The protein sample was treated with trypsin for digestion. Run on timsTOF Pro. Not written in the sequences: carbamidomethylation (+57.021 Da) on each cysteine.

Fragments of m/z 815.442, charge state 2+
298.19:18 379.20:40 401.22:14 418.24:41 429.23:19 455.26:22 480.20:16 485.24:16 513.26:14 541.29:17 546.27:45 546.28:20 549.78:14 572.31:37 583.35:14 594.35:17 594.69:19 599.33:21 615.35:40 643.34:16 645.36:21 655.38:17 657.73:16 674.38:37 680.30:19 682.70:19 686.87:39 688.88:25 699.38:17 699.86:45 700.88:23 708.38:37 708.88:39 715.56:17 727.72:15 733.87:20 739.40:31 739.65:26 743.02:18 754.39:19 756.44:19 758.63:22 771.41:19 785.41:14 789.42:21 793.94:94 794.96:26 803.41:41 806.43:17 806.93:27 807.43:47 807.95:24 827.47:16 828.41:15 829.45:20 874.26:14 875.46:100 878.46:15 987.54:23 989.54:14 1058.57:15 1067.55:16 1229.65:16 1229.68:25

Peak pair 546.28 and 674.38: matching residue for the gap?
A gap of 128.10 fits lysine (K), residue mass 128.09.

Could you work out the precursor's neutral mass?
Evaluating 2 × (m/z − 1.00728) gives 1628.869 Da.

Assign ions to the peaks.
401.22: b3; 546.28: y6; 572.31: b4; 615.35: y12^2+; 643.34: b5; 674.38: y7; 699.38: y13-H2O^2+; 699.86: y13-NH3^2+; 708.38: y13^2+; 708.88: y13^2+ M+1; 733.87: b14-NH3^2+; 739.40: b6-NH3; 756.44: b6; 785.41: y8-H2O; 803.41: y8; 806.43: precursor-H2O^2+; 806.93: precursor-NH3^2+; 807.43: precursor-NH3^2+ M+1; 827.47: b7; 987.54: y10; 1058.57: y11; 1229.68: y12

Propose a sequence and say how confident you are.
TLWK[Carbamyl]ALAEKPASSGK, very likely

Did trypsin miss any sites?
Missed sites: 0.

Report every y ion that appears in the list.
y6, y7, y8, y10, y11, y12 and y13.

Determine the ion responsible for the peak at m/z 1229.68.
The peak at m/z 1229.68 is y12: the last 12 residues (KALAEKPASSGK), charge 1+.

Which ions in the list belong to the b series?
b3, b4, b5, b6 and b7.